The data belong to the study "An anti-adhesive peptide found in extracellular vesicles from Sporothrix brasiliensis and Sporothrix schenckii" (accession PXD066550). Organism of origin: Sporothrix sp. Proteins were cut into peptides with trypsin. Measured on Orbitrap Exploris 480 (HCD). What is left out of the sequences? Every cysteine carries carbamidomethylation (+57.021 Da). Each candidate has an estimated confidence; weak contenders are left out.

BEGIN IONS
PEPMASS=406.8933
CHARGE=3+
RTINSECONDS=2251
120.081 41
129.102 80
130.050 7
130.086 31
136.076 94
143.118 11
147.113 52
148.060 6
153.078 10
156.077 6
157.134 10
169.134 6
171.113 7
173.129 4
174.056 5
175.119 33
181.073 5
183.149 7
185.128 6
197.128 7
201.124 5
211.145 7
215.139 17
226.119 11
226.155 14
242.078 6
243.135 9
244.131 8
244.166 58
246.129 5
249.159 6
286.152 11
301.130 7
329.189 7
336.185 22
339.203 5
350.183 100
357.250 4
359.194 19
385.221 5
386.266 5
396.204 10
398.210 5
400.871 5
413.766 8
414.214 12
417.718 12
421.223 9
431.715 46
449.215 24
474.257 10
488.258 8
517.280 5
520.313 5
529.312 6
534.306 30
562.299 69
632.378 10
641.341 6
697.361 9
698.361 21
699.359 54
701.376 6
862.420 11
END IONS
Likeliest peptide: REYLHYIPK (0.99)
Mods: none
Elemental formula: C58H87N15O14
Precursor error: +1.9 ppm
Intensity explained: 65%
What each peak is: y_1-H2O (129.10), y_1-NH3 (130.09), Imm-Y (136.08), y_1 (147.11), int. IP-CO (183.15), int. IP (211.15), y_2-H2O (226.16), y_2 (244.17), b_2 (286.15), int. HY (301.13), y_5(2+) (329.19), b_5(2+) (350.18), y_3 (357.25), int. YLH (414.21), a_3 (421.22), b_6(2+) (431.72), b_3 (449.22), b_7(2+) (488.26), y_4 (520.31), a_4 (534.31), b_4 (562.30), b_5 (699.36), b_6 (862.42)